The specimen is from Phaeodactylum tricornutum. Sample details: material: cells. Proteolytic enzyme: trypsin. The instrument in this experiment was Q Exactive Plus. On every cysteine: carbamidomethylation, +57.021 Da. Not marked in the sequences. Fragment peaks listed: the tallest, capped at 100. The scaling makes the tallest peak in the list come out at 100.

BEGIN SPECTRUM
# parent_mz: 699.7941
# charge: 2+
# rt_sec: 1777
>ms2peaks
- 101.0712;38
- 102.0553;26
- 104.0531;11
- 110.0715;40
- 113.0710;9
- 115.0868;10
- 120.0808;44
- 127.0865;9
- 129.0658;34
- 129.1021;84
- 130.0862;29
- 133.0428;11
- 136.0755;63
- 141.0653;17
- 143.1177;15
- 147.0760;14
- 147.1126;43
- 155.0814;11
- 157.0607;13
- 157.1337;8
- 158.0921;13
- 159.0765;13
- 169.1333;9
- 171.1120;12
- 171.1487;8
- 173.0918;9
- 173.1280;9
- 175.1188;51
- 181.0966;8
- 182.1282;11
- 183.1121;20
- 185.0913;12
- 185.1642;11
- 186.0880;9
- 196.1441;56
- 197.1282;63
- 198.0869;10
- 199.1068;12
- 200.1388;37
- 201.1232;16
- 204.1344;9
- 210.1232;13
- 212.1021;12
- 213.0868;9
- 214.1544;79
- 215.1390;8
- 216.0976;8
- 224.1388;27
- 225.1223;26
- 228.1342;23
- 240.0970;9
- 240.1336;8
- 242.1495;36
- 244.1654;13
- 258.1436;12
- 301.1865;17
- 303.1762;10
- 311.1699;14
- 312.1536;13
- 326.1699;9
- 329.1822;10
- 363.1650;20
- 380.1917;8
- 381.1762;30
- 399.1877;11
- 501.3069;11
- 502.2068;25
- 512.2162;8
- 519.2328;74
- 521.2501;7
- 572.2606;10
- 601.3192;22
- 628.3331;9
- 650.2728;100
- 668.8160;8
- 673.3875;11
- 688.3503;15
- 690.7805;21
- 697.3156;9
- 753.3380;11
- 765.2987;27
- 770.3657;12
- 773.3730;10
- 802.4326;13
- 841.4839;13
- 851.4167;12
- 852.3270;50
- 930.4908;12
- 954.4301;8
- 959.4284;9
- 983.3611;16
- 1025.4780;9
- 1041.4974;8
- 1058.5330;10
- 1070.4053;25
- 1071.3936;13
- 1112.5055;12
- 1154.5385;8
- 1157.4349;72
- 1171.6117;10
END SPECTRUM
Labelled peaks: {"175.1188": "y1 +R", "519.2328": "y4 +PSC", "650.2728": "y5 +M", "765.2987": "y6 +D", "852.3270": "y7 +S", "983.3611": "y8 +M", "1070.4053": "y9 +S", "1157.4349": "y10 +S", "242.1495": "b2 +QL", "329.1822": "b3 +S", "158.0921": "y1-NH3", "502.2068": "y4-NH3", "224.1388": "b2-H2O", "225.1223": "b2-NH3", "311.1699": "b3-H2O", "312.1536": "b3-NH3", "399.1877": "b4-NH3", "101.0712": "a1", "214.1544": "a2", "301.1865": "a3", "690.7805": "p-H2O²⁺", "104.0531": "Imm-M", "133.0428": "Imm-C(cam)"}
Candidates, best first:
* QLSSMSDMPSCR | near certain
Calculated mass: 1397.5738 Da
Matched intensity: 38%
Cleavages seen: 8 of 11
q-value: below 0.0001
Precursor neutral mass: 1397.574 Da
Order not fixed by the main ion series: Q1-L2, P9-C11